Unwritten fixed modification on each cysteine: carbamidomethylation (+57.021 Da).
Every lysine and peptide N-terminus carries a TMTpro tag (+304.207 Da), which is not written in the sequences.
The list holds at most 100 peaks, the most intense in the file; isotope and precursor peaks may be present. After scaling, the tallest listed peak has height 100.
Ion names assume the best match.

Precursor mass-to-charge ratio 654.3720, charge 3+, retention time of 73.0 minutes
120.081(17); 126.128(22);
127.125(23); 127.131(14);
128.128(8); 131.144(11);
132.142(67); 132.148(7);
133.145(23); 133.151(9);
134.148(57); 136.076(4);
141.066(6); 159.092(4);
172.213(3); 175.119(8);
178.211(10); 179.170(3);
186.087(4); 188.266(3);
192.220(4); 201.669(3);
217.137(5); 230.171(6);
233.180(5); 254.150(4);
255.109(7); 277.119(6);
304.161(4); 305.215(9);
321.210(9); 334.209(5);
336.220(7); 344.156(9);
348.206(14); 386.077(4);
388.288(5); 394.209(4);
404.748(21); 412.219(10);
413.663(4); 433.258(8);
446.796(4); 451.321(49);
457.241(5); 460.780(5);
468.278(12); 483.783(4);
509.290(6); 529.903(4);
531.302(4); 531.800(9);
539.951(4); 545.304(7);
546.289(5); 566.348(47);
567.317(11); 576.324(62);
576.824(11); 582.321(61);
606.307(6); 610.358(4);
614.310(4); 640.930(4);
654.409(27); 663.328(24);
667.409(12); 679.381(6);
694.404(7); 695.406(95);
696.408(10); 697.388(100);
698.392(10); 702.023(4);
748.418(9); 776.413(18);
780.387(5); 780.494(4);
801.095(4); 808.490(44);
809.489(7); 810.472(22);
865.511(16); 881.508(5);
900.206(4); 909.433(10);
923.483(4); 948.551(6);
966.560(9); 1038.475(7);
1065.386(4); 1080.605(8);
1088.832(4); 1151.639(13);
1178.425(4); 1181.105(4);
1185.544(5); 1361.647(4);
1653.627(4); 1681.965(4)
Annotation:
  451.321 y1 +K
  566.348 y2 +D
  697.388 y3 +M
  810.472 y4 +I
  881.508 y5 +A
  468.278 b1 +Y
  582.321 b2 +N
  695.406 b3 +I
  808.490 b4 +L
  865.511 b5 +G
  966.560 b6 +T
  1080.605 b7 +N
  1151.639 b8 +A
  679.381 y3-H2O
  948.551 b6-H2O
  667.409 a3
  780.494 a4
  186.087 NA internal
  344.156 GTNA internal
  136.076 imm Y
  305.215 whole tag
  126.128 reporter
  127.125 reporter
  127.131 reporter
  128.128 reporter
  131.144 reporter
  132.142 reporter
  132.148 reporter
  133.145 reporter
  133.151 reporter
  134.148 reporter
  696.408 b3 13C
  698.392 y3 13C
  809.489 b4 13C
Leading candidate: YNILGTNAIMDK, 99%
Mods: only the fixed ones
Calculated mass: 1960.0949 Da
Intensity explained: 61%
Source protein: Heterogeneous nuclear ribonucleoprotein U-like protein 1 (Hnrnpul1, Q8VDM6)
Protein's organism: Mus musculus

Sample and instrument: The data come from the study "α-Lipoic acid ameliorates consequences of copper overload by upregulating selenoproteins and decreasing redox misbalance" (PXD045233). In terms of species, the sample is from Mus musculus. Sample conditions: strain: 3T3-L1; material: preadipocytes; method: TMTpro labelling, no fractionation. Protease: trypsin. The peptide ions were fragmented by HCD.